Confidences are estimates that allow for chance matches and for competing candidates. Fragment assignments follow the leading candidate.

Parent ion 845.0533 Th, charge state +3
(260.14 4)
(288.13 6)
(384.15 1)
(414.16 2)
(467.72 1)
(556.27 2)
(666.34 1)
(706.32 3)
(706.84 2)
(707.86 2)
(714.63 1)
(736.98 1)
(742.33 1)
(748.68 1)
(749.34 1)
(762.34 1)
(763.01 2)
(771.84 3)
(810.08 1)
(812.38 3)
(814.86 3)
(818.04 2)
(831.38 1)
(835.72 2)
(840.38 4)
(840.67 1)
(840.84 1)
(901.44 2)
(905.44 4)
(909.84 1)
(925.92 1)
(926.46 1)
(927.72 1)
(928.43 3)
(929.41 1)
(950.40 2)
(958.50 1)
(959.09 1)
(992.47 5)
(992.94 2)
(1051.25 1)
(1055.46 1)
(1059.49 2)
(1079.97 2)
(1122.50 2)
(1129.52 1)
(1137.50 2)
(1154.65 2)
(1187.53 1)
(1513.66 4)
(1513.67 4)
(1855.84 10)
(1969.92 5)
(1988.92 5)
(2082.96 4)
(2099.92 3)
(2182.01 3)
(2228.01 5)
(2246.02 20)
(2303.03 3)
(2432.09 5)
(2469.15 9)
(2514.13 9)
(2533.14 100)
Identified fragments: prec (2533.14), y19 (2246.02), b2 (288.13), y20 (2432.09), y9 (992.47), y19-H2O (2228.01), y17 (1988.92), y8 (905.44), b13^2+ (814.86), y19-CH4SO (2182.01), b18^2+ (1079.97), y10-H2O^2+ (556.27), y10 (1129.52), int(PGND) (384.15), b12-H2O^2+ (762.34)
Top hit: TWEQEM(ox)YHGLIHSPGNDFIDK - strong
PTMs: oxidation on M6; Molecular formula: C113H161N29O36S; Calculated monoisotopic mass: 2532.1380 Da; Precursor error: +0.0 ppm; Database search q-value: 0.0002; From protein: ferroxidase (cp, A0A1S3KL83); Residues: 804-824; Neutral mass: 2532.138 Da

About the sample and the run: Digestion enzyme: trypsin. The instrument in this experiment was timsTOF Pro.